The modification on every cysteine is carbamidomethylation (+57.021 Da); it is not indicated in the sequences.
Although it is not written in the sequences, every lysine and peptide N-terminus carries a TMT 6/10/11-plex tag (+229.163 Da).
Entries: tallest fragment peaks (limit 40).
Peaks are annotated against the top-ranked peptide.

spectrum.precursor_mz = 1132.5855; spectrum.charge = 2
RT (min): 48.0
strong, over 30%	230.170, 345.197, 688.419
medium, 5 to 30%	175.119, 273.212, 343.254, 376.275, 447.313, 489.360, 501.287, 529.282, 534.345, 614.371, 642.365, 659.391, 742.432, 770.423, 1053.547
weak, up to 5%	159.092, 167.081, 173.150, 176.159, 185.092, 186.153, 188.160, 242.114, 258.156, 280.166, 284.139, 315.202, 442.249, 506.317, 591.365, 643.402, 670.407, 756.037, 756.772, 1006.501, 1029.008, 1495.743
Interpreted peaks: 688.419: y5, 345.197: b1, 230.170: whole tag, 376.275: y1, 770.423: b5, 642.365: b4, 614.371: a4, 529.282: b3, 742.432: a5, 447.313: y2, 501.287: a3, 534.345: y3, 1053.547: b7, 670.407: y5-H2O, 185.092: int PS, 284.139: int PW, 167.081: int PS-H2O, 159.092: W immonium, 242.114: int PGS, 591.365: y4, 442.249: b2
Best candidate: DPSLQPWSASYDPGSAK
Certainty: very strong
Modified residues: only the fixed ones
Matched intensity: 81%
Bond coverage: 11 of 16
Protein: Carbonic anhydrase 3 (Ca3, P16015)
Residues: 41-57

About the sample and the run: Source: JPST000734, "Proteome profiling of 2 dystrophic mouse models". Origin (species): Mus musculus. The sample: strain: C57BL/6 background; material: tibialis anterior muscle; health: mixed: healthy and Duchenne muscular dystrophy models; time: 80 weeks of age; multiplexed genotypes: wild type, mdx, mdx52 (3 mice each); fraction: IEF fraction 14. Peptides were generated by digestion with trypsin. Measured on Q Exactive (HCD).